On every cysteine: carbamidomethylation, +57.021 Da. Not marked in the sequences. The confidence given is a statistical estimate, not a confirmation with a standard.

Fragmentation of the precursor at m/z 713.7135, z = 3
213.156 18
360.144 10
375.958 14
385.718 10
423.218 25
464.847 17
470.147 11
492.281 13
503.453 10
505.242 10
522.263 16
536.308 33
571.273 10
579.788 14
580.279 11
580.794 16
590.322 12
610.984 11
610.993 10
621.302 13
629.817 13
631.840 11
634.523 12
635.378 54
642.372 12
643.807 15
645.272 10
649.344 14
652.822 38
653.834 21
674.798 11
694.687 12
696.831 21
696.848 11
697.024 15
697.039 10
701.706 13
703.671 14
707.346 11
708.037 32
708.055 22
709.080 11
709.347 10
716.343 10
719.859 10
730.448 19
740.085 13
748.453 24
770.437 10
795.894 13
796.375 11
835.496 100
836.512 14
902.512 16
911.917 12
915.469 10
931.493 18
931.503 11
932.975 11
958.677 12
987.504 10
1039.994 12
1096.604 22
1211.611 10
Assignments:
mz,ion
385.718,b6++
423.218,y3
522.263,b9++
536.308,y4
635.378,y5
642.372,b5
643.807,b11-H2O++
652.822,b11++
708.037,prec-NH3+++
730.448,y6-H2O
748.453,y6
770.437,b6
835.496,y7
931.493,y16-NH3++
1096.604,y9
1211.611,y10
Rank 1: FLRPQQGTDNFSIVIFEK 99%
PTMs: none
Formula: C99H151N25O28
Bonds covered: 9 of 17
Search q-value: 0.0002

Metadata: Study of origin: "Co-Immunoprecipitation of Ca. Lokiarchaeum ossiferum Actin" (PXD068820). The sample derives from Candidatus Lokiarchaeum ossiferum. Experimental condition: material: formaldehyde-crosslinked cell lysate; treatment: anti-Lokiactin antibody pull-down; extract: immunoprecipitation, on-bead digest. Protease: trypsin. These spectra were measured on timsTOF HT.